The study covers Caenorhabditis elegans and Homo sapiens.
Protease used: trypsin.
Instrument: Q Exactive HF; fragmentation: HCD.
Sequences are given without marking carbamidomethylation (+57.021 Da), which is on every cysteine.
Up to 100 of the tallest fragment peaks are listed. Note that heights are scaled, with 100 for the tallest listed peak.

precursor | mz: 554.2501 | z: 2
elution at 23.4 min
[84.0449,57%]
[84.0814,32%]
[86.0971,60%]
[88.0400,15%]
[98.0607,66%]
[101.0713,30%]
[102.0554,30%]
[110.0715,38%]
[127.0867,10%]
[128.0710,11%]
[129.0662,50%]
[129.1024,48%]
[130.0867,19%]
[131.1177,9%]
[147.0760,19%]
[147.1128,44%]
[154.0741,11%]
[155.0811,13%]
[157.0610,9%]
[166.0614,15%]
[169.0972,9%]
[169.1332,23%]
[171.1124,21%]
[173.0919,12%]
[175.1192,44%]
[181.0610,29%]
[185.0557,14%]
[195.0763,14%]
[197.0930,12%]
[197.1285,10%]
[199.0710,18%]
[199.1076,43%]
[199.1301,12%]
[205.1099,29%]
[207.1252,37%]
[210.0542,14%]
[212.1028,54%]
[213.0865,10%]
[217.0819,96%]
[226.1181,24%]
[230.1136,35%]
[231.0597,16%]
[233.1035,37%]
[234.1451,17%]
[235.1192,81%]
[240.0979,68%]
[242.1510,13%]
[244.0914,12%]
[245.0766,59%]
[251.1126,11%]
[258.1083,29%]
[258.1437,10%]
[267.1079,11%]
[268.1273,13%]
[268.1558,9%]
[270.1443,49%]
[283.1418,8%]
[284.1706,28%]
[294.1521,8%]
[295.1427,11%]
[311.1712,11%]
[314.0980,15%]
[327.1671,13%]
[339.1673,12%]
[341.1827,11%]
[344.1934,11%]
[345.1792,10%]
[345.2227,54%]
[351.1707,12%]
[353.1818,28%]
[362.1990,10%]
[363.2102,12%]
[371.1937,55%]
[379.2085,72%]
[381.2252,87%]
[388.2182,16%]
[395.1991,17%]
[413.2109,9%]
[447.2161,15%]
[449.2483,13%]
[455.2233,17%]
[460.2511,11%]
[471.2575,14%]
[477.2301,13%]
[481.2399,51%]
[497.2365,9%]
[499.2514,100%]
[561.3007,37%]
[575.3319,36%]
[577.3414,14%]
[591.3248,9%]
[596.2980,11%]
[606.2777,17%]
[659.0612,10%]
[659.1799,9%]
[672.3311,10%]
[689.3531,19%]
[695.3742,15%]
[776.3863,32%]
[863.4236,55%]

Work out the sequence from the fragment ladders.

For the precursor at m/z 554.2501 in charge state 2+, the neutral mass is 1106.486 Da.

y ions read from the C-terminal end; the starting point is water plus a proton (19.018):
y1 175.1192: +156.1014 = R
y3 345.2227: +170.1035 = possibly A + V, or G + L/I
y4 460.2511: +115.0284 = D
y5 561.3007: +101.0496 = T
y6 689.3531: +128.0524 = Q
y7 776.3863: +87.0332 = S
y8 863.4236: +87.0373 = S
Beyond the last y ion, up to the whole peptide (MH+): 244.07 = possibly D + E, or M(+15.99) + P

These steps get as far as [gap 244.07]SSQTD[gap 170.1035]R, leaving the gaps open.

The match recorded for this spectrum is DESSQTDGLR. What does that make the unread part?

244.07 = DE (calculated 244.070)
170.1035 = GL (calculated 170.106)
Its calculated mass is 1106.484 Da, and the precursor gives 1106.486.

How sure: 99%
Labelled peaks:
imm(E-H2O)	84.0449
imm(L/I)	86.0971
a1	88.0400
imm(Q)	101.0713
imm(E)	102.0554
y1	175.1192
a2	217.0819
b2	245.0766
b3-H2O	314.0980
y6++	345.1792
y3	345.2227
y4	460.2511
y5	561.3007
y6-NH3	672.3311
y6	689.3531
y7	776.3863
y8	863.4236